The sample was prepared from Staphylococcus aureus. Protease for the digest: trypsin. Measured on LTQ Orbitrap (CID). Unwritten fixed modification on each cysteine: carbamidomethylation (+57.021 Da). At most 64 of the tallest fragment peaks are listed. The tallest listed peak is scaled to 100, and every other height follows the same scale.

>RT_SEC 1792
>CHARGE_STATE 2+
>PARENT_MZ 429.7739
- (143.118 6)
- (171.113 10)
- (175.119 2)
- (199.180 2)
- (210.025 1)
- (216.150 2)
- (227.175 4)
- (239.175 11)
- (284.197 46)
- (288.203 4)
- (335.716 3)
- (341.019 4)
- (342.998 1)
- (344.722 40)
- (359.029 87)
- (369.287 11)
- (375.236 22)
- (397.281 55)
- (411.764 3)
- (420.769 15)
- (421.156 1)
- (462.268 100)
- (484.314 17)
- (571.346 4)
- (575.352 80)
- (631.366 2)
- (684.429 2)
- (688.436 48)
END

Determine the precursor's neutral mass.
The m/z less the proton mass (1.00728), all multiplied by 2, is 857.533 Da.

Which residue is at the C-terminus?
Arginine, symbol R.

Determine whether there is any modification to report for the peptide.
No, none.

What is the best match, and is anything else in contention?
GLLISSIR
How sure: 0.99

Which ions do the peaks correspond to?
y1 at 175.119, y2 at 288.203, y3 at 375.236, y4 at 462.268, y5 at 575.352, y6 at 688.436, y6²⁺ at 344.722, b2 at 171.113, b3 at 284.197, b4 at 397.281, b5 at 484.314, b6 at 571.346, b7 at 684.429, y6-H2O²⁺ at 335.716, a2 at 143.118, a4 at 369.287, parent-H2O²⁺ at 420.769, internal LL-CO at 199.180, internal LL at 227.175

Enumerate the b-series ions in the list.
b2, b3, b4, b5, b6 and b7.